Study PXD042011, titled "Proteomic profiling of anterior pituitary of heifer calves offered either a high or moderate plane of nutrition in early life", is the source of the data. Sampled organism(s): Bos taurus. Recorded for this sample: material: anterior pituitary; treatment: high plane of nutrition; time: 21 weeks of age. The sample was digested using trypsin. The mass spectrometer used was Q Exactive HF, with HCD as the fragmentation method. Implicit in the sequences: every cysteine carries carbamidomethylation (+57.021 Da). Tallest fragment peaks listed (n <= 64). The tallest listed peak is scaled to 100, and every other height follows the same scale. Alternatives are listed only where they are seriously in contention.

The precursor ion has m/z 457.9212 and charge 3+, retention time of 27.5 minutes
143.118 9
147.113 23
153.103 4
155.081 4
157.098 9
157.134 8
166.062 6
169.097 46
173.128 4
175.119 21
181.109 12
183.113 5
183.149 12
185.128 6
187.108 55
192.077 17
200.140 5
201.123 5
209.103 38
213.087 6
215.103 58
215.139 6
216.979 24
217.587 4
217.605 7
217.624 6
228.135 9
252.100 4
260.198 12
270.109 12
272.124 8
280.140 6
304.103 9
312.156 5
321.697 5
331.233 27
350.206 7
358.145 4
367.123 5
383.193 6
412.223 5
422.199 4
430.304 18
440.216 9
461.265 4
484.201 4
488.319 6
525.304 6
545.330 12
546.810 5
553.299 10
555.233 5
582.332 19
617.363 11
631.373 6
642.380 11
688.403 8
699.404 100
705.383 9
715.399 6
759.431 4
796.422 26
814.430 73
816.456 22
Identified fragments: 175.12 y1 +R; 546.81 y9^2; 582.33 y10^2 +A; 209.10 b2 +AH; 280.14 b3 +A; 461.27 y3-NH3; 631.37 y5-NH3; 759.43 y6-H2O; 181.11 a2
Peptide candidates:
* AHALTTEGIFRR (prob. 0.90)
Elemental formula: C60H98N20O17
Precursor error: -0.1 ppm
Matched intensity: 13%
Protein: Rho GTPase activating protein 1 (ARHGAP1, A0AAA9SMB1)
Residues whose order the peaks leave open: A1-H2, L4-R11
Apparently also in the isolation window: VDGPDVALK (2+, m/z 457.25): 147.11 y1; 215.10 b2; 260.20 y2; 272.12 b3; 331.23 y3; 430.30 y4; 484.20 b5; 545.33 y5; 642.38 y6; 699.40 y7; 814.43 y8